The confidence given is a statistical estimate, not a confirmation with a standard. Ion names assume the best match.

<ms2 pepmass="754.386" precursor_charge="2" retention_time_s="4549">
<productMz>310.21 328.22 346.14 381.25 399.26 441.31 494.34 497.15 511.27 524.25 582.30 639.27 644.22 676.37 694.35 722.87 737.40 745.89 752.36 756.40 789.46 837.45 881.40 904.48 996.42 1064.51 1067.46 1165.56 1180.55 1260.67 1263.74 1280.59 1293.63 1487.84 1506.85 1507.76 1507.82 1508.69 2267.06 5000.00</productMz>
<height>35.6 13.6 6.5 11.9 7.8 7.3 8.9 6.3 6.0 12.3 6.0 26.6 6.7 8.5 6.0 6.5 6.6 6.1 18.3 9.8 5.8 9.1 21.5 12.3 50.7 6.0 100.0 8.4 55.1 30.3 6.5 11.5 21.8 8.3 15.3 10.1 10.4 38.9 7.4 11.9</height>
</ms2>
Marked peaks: 524.25: y4, 639.27: y5, 752.36: y6, 881.40: y7, 996.42: y8, 1067.46: y9, 1180.55: y10, 1293.63: y11, 328.22: b3, 441.31: b4, 310.21: b3-H2O, 494.34: b5-H2O, 1507.76: precursor, 399.26: int. TILA
Peptide call: LTILADEIDSFDR (0.99)
Modified residues: none
Elemental formula: C66H106N16O24
Calculated mass: 1506.7566 Da
Matched intensity: 59%
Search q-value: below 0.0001
Precursor neutral mass: 1506.757 Da
Order taken from the database: L1-T2, S10-R13

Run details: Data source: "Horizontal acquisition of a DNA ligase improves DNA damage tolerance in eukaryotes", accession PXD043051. Derived from Adineta vaga. The sample: material: whole animal soluble protein extract. The peptides come from proteins digested with trypsin. Mass spectrometer used: timsTOF Pro.